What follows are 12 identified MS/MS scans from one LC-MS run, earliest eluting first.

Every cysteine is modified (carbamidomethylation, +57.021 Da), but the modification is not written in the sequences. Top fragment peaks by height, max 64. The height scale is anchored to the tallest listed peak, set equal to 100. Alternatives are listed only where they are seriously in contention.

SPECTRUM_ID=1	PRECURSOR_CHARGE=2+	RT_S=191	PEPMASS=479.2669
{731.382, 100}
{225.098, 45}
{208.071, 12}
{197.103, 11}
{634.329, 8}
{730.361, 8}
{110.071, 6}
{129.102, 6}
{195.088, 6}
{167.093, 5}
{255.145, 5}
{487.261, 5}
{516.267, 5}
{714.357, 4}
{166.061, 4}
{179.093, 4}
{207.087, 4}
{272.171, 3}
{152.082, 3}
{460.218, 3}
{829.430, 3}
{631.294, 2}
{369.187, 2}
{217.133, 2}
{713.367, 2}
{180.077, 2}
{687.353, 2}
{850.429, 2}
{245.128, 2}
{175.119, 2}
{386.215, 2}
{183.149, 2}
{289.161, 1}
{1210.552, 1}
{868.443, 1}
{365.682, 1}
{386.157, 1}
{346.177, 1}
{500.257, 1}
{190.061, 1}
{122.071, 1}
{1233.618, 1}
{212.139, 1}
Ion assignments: [(730.361, "y6"), (110.071, "imm H"), (516.267, "y4"), (829.430, "y7"), (631.294, "y5"), (175.119, "y1"), (365.682, "y6²⁺")]
Candidate sequences:
  KVVDHFGR (90%)
Mass error: +0.1 ppm; Matched intensity: 10%; Order taken from the database: H5-G7

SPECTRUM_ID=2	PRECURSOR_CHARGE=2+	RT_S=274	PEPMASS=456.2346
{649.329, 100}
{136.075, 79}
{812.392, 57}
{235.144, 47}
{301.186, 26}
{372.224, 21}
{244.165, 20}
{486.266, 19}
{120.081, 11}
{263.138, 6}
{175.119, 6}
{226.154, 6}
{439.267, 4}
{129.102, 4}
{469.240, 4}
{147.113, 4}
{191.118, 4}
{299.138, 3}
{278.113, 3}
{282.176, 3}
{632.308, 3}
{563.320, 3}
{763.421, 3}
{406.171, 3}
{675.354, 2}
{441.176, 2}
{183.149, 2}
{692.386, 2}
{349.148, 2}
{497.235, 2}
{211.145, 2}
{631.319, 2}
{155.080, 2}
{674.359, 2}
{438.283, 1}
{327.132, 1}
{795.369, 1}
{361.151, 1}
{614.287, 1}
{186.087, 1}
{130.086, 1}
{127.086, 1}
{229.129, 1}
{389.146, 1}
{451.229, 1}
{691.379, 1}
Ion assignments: [(649.329, "y6"), (136.075, "imm Y"), (812.392, "y7"), (235.144, "a2"), (301.186, "y3"), (372.224, "y4"), (244.165, "y2"), (486.266, "y5"), (263.138, "b2"), (226.154, "y2-H2O"), (129.102, "y1-H2O"), (469.240, "y5-NH3"), (147.113, "y1"), (299.138, "int(YY-CO)"), (278.113, "int(YN)"), (632.308, "y6-NH3"), (406.171, "int(YNAG)"), (441.176, "int(YYN)"), (349.148, "int(YNA)"), (155.080, "int(GP)"), (327.132, "int(YY)"), (795.369, "y7-NH3"), (186.087, "int(NA)"), (130.086, "y1-NH3"), (127.086, "int(GP-CO)")]
Candidate sequences:
  VYYNAGPK (99%)
Mass error: -0.2 ppm; Matched intensity: 88%; Order taken from the database: none

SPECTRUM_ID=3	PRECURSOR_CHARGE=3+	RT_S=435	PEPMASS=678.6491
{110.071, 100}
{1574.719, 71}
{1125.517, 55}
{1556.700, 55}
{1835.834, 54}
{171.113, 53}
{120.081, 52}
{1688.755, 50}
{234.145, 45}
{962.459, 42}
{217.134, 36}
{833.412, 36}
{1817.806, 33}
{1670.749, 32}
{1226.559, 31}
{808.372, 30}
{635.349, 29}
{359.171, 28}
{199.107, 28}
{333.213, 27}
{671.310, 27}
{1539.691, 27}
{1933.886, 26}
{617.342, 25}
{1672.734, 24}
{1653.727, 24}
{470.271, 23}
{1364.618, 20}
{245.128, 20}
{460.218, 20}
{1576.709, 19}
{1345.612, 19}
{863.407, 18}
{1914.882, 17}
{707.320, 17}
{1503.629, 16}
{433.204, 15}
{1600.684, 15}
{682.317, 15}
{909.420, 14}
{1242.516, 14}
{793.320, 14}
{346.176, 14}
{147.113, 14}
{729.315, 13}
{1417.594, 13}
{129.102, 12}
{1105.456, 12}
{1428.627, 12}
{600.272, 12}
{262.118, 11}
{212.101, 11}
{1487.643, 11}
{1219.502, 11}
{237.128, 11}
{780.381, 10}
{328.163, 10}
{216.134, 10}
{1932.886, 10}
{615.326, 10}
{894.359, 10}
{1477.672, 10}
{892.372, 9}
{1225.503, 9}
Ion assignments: [(110.071, "imm H"), (1574.719, "y13"), (1125.517, "y9"), (1556.700, "y13-H2O"), (1835.834, "y15"), (171.113, "a2"), (120.081, "imm F"), (1688.755, "y14"), (234.145, "y2"), (962.459, "y8"), (217.134, "int(PF-CO)"), (833.412, "y7"), (1817.806, "y15-H2O"), (1670.749, "y14-H2O"), (1226.559, "y10"), (808.372, "b7"), (359.171, "int(PFN)"), (199.107, "b2"), (333.213, "y3"), (671.310, "b6"), (617.342, "y5"), (470.271, "y4"), (245.128, "int(PF)"), (460.218, "b4"), (1345.612, "y11-H2O"), (1914.882, "y16-H2O"), (707.320, "int(PFNPNH)"), (682.317, "y11²⁺"), (909.420, "b8"), (346.176, "b3"), (147.113, "y1"), (1417.594, "b12"), (129.102, "y1-H2O"), (262.118, "int(FN)"), (212.101, "int(NP)"), (780.381, "a7"), (328.163, "b3-H2O"), (216.134, "y2-H2O"), (1932.886, "y16"), (1477.672, "y12")]
Candidate sequences:
  TPFNPNHTYESEFHVSK (99%)
Mass error: -1.2 ppm; Matched intensity: 76%; Order taken from the database: S11-E12

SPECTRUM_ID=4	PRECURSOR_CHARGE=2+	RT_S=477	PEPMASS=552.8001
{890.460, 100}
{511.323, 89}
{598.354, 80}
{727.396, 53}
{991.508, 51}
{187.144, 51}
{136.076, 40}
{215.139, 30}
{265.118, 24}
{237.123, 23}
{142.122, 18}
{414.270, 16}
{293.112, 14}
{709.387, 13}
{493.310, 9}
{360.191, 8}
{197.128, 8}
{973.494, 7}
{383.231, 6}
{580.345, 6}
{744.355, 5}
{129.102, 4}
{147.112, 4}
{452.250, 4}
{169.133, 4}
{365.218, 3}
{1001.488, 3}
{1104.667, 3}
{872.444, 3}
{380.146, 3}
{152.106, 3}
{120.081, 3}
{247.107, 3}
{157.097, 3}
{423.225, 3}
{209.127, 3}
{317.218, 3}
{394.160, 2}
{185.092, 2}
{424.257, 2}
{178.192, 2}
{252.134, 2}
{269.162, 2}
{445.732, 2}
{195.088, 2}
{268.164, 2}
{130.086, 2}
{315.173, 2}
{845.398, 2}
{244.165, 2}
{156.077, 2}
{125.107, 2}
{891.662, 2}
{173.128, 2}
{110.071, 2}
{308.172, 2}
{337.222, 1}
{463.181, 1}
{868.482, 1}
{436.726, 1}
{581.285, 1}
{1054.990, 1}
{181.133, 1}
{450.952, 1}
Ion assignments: [(890.460, "y8"), (511.323, "y5"), (598.354, "y6"), (727.396, "y7"), (991.508, "y9"), (187.144, "a2"), (136.076, "imm Y"), (215.139, "b2"), (265.118, "int(TY)"), (237.123, "int(TY-CO)"), (414.270, "y4"), (293.112, "int(YE)"), (709.387, "y7-H2O"), (360.191, "b3-H2O"), (197.128, "b2-H2O"), (973.494, "y9-H2O"), (580.345, "y6-H2O"), (129.102, "y1-H2O"), (147.112, "y1"), (365.218, "int(PPGL)"), (872.444, "y8-H2O"), (380.146, "int(YES)"), (247.107, "int(TY-H2O)"), (157.097, "int(SP-CO)"), (317.218, "y3"), (394.160, "int(TYE)"), (185.092, "int(SP)"), (252.134, "int(PPG)"), (445.732, "y8²⁺"), (268.164, "int(PGL)"), (130.086, "y1-NH3"), (845.398, "b8"), (436.726, "y8-H2O²⁺")]
Candidate sequences:
  ITYESPPGLK (99%)
Mass error: -0.6 ppm; Matched intensity: 88%; Order taken from the database: none

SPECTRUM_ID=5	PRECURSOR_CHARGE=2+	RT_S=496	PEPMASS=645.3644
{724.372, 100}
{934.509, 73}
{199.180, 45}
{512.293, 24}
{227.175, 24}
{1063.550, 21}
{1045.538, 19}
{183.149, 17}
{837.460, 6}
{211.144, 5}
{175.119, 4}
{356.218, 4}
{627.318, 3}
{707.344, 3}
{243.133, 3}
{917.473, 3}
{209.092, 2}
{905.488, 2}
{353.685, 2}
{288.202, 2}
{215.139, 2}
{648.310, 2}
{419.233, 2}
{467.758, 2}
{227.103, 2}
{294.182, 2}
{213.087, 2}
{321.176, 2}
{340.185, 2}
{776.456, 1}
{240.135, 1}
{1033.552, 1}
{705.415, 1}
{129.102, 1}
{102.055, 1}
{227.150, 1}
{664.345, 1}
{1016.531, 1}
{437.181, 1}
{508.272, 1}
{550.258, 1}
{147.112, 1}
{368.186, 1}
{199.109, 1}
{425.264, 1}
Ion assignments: [(724.372, "y6"), (934.509, "y8"), (199.180, "a2"), (512.293, "y4"), (227.175, "b2"), (1063.550, "y9"), (1045.538, "y9-H2O"), (183.149, "int(PI-CO)"), (837.460, "y7"), (211.144, "int(PI)"), (175.119, "y1"), (356.218, "b3"), (627.318, "y5"), (707.344, "y6-NH3"), (243.133, "int(IE)"), (209.092, "int(EP-H2O)"), (353.685, "y6-H2O²⁺"), (288.202, "y2"), (215.139, "int(IE-CO)"), (419.233, "y7²⁺"), (467.758, "y8²⁺"), (227.103, "int(EP)"), (213.087, "int(PD)"), (340.185, "int(IEP)"), (102.055, "imm E"), (550.258, "int(PDSHI)"), (199.109, "int(EP-CO)"), (425.264, "y3")]
Candidate sequences:
  LIEPIPDSHIR (99%)
Mass error: +0.2 ppm; Matched intensity: 94%; Order taken from the database: none

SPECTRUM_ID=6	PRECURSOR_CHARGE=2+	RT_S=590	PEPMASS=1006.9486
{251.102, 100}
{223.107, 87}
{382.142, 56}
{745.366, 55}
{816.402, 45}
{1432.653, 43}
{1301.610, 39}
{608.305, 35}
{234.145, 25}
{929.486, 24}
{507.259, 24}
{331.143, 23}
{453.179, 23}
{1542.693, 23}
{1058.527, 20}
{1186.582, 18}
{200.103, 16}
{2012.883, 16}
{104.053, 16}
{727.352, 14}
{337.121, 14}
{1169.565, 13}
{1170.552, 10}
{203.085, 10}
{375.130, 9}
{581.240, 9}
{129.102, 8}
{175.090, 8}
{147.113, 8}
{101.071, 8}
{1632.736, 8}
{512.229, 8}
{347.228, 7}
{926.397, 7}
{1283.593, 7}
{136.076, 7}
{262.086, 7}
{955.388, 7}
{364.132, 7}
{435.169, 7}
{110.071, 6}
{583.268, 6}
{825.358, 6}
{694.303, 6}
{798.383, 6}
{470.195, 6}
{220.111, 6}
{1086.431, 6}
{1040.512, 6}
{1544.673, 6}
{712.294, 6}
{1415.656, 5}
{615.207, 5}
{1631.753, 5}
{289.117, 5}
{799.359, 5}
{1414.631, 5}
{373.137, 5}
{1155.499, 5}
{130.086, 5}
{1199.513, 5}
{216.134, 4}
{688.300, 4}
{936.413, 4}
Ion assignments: [(251.102, "b2"), (223.107, "a2"), (382.142, "b3"), (745.366, "y6"), (816.402, "y7"), (1432.653, "y12"), (1301.610, "y11"), (608.305, "y5"), (234.145, "y2"), (929.486, "y8"), (507.259, "y4"), (331.143, "int(MAQ)"), (453.179, "b4"), (1542.693, "y13-H2O"), (1058.527, "y9"), (1186.582, "y10"), (200.103, "int(AQ)"), (2012.883, "parent"), (104.053, "imm M"), (727.352, "y6-H2O"), (1169.565, "y10-NH3"), (203.085, "int(MA)"), (375.130, "int(QMD)"), (581.240, "b5"), (129.102, "y1-H2O"), (175.090, "int(MA-CO)"), (147.113, "y1"), (101.071, "imm Q"), (512.229, "int(HTCI)"), (347.228, "y3"), (1283.593, "y11-H2O"), (136.076, "imm Y"), (262.086, "int(TC)"), (364.132, "b3-H2O"), (435.169, "b4-H2O"), (110.071, "imm H"), (1040.512, "y9-H2O"), (1631.753, "y14"), (1414.631, "y12-H2O"), (373.137, "int(DQE)"), (130.086, "y1-NH3"), (216.134, "y2-H2O")]
Candidate sequences:
  SYMAQMDQELAHTCISK (99%)
Mass error: +1.2 ppm; Matched intensity: 86%; Order taken from the database: S1-Y2

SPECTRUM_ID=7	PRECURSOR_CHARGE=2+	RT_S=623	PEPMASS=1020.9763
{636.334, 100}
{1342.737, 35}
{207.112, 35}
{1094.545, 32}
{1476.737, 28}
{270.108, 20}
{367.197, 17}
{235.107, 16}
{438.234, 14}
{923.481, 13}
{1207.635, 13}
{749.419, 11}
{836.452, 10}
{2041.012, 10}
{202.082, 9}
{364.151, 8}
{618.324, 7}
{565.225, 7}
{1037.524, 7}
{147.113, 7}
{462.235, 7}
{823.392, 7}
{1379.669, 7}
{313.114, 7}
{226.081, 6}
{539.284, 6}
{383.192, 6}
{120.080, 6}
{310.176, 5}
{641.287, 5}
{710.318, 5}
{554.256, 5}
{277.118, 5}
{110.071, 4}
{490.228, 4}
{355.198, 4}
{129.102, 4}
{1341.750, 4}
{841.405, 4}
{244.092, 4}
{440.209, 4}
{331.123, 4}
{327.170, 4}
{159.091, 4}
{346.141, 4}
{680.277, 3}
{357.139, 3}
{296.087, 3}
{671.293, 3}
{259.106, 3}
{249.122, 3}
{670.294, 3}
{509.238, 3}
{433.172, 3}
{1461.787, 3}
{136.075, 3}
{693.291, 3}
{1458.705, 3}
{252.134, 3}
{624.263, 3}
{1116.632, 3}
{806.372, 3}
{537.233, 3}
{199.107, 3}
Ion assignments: [(636.334, "y6"), (207.112, "a2"), (1094.545, "y11"), (1476.737, "y15"), (270.108, "int(PGD)"), (367.197, "y3"), (235.107, "b2"), (438.234, "y4"), (923.481, "y9"), (1207.635, "y12"), (749.419, "y7"), (836.452, "y8"), (202.082, "int(NS)"), (364.151, "b3"), (618.324, "y6-H2O"), (565.225, "b5"), (1037.524, "y10"), (147.113, "y1"), (1379.669, "y14"), (313.114, "int(ENS-H2O)"), (226.081, "int(EN-H2O)"), (539.284, "y5"), (383.192, "int(PGDL)"), (120.080, "imm F"), (310.176, "y2"), (554.256, "int(PGDLGN)"), (277.118, "int(FE)"), (490.228, "int(PTAGY)"), (129.102, "y1-H2O"), (244.092, "int(EN)"), (331.123, "int(ENS)"), (346.141, "b3-H2O"), (357.139, "int(SPGD)"), (259.106, "int(GNS)"), (249.122, "int(FE-CO)"), (136.075, "imm Y"), (1458.705, "y15-H2O"), (537.233, "a5"), (199.107, "int(PT)")]
Candidate sequences:
  SFENSPGDLGNSSLPTAGYK (98%)
Mass error: -2.7 ppm; Matched intensity: 77%; Order taken from the database: S1-F2, N4-S5, G7-D8

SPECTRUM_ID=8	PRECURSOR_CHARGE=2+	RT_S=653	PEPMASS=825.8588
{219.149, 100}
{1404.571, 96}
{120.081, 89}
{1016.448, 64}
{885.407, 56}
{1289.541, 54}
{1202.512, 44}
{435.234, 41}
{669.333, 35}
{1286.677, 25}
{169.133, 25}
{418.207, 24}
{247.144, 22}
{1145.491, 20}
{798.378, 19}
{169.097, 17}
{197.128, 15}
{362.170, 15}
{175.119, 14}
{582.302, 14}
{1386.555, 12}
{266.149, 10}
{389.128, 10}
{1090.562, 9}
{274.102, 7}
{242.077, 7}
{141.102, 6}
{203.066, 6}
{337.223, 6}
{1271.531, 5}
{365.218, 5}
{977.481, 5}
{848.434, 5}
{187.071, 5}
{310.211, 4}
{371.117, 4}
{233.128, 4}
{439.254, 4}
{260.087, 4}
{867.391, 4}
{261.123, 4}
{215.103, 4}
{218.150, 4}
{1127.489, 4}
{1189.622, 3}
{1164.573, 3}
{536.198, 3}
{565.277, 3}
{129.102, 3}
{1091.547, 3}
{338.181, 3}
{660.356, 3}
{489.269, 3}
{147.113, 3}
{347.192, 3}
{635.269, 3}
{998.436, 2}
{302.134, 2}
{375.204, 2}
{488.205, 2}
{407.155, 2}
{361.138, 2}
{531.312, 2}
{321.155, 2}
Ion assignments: [(219.149, "a2"), (1404.571, "y12"), (120.081, "imm F"), (1016.448, "y8"), (885.407, "y7"), (1289.541, "y11"), (1202.512, "y10"), (435.234, "y3"), (669.333, "y5"), (418.207, "y3-NH3"), (247.144, "b2"), (1145.491, "y9"), (798.378, "y6"), (362.170, "b3"), (175.119, "y1"), (582.302, "y4"), (1386.555, "y12-H2O"), (389.128, "int(DSGE)"), (274.102, "int(SGE)"), (242.077, "int(DSG-H2O)"), (203.066, "int(DS)"), (1271.531, "y11-H2O"), (187.071, "int(GE)"), (233.128, "int(PY-CO)"), (260.087, "int(DSG)"), (867.391, "y7-H2O"), (261.123, "int(PY)"), (215.103, "int(VD)"), (1127.489, "y9-H2O"), (565.277, "y4-NH3"), (338.181, "y2"), (635.269, "b6"), (998.436, "y8-H2O"), (302.134, "int(VDS)"), (321.155, "y2-NH3")]
Candidate sequences:
  FVDSGEMSESFPYR (99%)
Mass error: -0.1 ppm; Matched intensity: 81%; Order taken from the database: F1-V2

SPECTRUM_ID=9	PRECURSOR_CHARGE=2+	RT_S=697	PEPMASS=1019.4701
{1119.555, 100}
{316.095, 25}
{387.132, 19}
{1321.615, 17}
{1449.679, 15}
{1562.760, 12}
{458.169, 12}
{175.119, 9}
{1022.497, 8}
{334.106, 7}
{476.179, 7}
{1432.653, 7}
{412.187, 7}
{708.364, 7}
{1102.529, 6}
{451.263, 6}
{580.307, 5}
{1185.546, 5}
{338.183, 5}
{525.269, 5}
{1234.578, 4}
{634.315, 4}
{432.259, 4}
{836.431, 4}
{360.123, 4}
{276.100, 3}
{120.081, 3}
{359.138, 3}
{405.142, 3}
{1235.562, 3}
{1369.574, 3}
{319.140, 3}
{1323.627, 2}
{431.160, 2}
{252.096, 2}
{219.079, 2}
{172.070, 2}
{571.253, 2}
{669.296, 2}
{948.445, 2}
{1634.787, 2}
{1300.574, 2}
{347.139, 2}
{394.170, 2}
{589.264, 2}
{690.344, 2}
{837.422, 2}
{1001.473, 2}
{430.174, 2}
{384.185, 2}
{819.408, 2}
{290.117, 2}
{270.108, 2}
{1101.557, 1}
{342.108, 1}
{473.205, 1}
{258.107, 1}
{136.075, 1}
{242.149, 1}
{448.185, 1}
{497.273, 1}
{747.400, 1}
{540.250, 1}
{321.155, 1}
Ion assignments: [(1119.555, "y8"), (316.095, "b3-H2O"), (387.132, "b4-H2O"), (1321.615, "y10"), (1449.679, "y11"), (1562.760, "y12"), (458.169, "b5-H2O"), (175.119, "y1"), (1022.497, "y7"), (334.106, "b3"), (476.179, "b5"), (1432.653, "y11-NH3"), (708.364, "y5"), (1102.529, "y8-NH3"), (451.263, "y3"), (580.307, "y4"), (338.183, "y2"), (525.269, "b6-CH4SO"), (1234.578, "y9"), (836.431, "y6"), (276.100, "int(GM(ox)A)"), (405.142, "b4"), (219.079, "int(M(ox)A)"), (571.253, "b6-H2O"), (669.296, "int(PWQQE)"), (347.139, "int(GM(ox)AA)"), (589.264, "b6"), (690.344, "y5-H2O"), (819.408, "y6-NH3"), (290.117, "int(M(ox)AA)"), (270.108, "b3-CH4SO"), (1101.557, "y8-H2O"), (258.107, "int(QE)"), (136.075, "imm Y"), (242.149, "int(LQ)"), (448.185, "a5"), (321.155, "y2-NH3")]
Candidate sequences:
  EGM(ox)AALQSDPWQQELYR (99%)
Mass error: -0.3 ppm; Matched intensity: 82%; Order taken from the database: E1-M3

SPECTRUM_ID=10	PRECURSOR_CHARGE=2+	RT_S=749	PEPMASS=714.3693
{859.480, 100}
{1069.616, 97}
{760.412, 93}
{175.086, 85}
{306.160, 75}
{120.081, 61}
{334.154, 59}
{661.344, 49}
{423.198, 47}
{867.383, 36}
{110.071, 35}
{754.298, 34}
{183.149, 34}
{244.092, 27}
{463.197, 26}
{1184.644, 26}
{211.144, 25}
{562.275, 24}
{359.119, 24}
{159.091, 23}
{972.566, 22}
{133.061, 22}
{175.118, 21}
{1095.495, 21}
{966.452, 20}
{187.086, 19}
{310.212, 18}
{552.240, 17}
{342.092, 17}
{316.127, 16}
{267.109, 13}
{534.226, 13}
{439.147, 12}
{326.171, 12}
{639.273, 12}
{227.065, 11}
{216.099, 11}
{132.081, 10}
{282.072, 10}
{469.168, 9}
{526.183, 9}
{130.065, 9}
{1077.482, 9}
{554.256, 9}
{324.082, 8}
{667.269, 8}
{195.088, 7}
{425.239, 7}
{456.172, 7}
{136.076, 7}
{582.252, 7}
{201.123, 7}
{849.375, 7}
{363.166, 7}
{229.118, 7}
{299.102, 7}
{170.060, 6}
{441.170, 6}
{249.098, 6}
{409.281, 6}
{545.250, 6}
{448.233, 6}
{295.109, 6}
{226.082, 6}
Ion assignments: [(859.480, "y7"), (1069.616, "y9"), (760.412, "y6"), (661.344, "y5"), (244.092, "b2"), (1184.644, "y10"), (562.275, "y4"), (359.119, "b3"), (972.566, "y8"), (175.118, "y1"), (310.212, "int(PIV)"), (342.092, "b3-NH3"), (439.147, "b4-NH3"), (326.171, "int(DPI)"), (227.065, "b2-NH3"), (216.099, "a2"), (425.239, "int(DPIV)"), (456.172, "b4"), (409.281, "int(PIVV)"), (545.250, "y4-NH3"), (448.233, "y3"), (226.082, "b2-H2O")]
Candidate sequences:
  DQDPIVVVNCLR (99%)
Mass error: +0.1 ppm; Matched intensity: 41%; Order taken from the database: D1-Q2, C10-L11

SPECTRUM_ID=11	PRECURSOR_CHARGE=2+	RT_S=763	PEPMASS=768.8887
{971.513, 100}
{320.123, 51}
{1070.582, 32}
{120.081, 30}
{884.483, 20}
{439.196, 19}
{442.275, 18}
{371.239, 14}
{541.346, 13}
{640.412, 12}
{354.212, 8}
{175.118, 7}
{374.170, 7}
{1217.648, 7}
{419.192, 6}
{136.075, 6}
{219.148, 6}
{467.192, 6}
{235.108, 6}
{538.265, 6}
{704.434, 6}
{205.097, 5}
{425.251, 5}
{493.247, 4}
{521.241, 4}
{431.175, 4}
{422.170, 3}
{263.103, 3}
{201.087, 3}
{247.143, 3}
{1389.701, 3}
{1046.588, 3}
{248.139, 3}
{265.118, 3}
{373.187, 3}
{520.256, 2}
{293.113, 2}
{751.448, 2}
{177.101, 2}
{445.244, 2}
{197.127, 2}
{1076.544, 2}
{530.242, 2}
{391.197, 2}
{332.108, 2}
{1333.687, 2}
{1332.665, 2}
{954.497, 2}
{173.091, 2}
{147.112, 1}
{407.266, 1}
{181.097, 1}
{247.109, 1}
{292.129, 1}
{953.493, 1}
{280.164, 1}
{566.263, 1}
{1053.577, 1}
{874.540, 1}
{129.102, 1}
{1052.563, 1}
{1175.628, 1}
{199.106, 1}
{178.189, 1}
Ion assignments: [(971.513, "y9"), (320.123, "b3"), (1070.582, "y10"), (120.081, "imm F"), (884.483, "y8"), (439.196, "a4"), (442.275, "y4"), (371.239, "y3"), (541.346, "y5"), (640.412, "y6"), (354.212, "y3-NH3"), (175.118, "y1"), (1217.648, "y11"), (419.192, "int(GDFV)"), (219.148, "int(FV-CO)"), (467.192, "b4"), (235.108, "int(DF-CO)"), (538.265, "a5"), (205.097, "b2"), (425.251, "y4-NH3"), (431.175, "int(VSDE)"), (263.103, "int(DF)"), (247.143, "int(FV)"), (1389.701, "y13"), (751.448, "y7-H2O"), (177.101, "a2"), (197.127, "int(PV)"), (332.108, "int(SDE)"), (1332.665, "y12"), (954.497, "y9-H2O 13C"), (292.129, "a3"), (953.493, "y9-H2O"), (566.263, "b5"), (1052.563, "y10-H2O")]
Candidate sequences:
  FGDFVSDEVVAPVR (99%)
Mass error: +0.5 ppm; Matched intensity: 85%; Order taken from the database: D7-E8, P12-V13

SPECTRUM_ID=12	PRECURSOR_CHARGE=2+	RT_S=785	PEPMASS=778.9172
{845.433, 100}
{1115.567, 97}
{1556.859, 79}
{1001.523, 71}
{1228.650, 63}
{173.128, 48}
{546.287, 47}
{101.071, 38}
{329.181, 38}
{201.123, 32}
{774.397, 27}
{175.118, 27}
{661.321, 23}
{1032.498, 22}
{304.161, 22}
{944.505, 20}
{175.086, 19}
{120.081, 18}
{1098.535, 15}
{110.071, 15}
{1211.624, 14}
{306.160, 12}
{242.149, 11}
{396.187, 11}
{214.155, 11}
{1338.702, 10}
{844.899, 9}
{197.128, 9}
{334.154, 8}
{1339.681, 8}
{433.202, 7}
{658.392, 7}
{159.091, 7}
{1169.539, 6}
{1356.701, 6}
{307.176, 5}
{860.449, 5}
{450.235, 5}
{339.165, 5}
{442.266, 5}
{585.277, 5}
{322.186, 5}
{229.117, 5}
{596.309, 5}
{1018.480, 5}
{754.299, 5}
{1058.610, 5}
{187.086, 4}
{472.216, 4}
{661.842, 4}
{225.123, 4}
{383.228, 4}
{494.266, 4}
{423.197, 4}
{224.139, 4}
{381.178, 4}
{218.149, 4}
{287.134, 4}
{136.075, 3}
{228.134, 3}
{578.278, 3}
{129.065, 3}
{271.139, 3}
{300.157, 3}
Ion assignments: [(845.433, "y7"), (1115.567, "y10"), (1001.523, "y9"), (1228.650, "y11"), (173.128, "a2"), (546.287, "y4"), (101.071, "imm Q"), (329.181, "b3"), (201.123, "b2"), (774.397, "y6"), (175.118, "y1"), (304.161, "y2"), (944.505, "y8"), (1098.535, "y10-NH3"), (1211.624, "y11-NH3"), (242.149, "int(LQ)"), (214.155, "int(LQ-CO)"), (1338.702, "y12-H2O"), (1339.681, "y12-NH3"), (433.202, "y3"), (1356.701, "y12"), (442.266, "b4"), (229.117, "int(LD)"), (287.134, "y2-NH3"), (228.134, "int(LN)"), (271.139, "int(NGV)"), (300.157, "int(ALD)")]
Candidate sequences:
  SLQLNGVALDLEER (99%)
Mass error: -0.5 ppm; Matched intensity: 68%; Order taken from the database: S1-L2, L9-D10

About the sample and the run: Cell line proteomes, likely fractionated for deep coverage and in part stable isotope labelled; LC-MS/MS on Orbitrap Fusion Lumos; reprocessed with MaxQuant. The digestion used trypsin. Acquired on Orbitrap Fusion Lumos.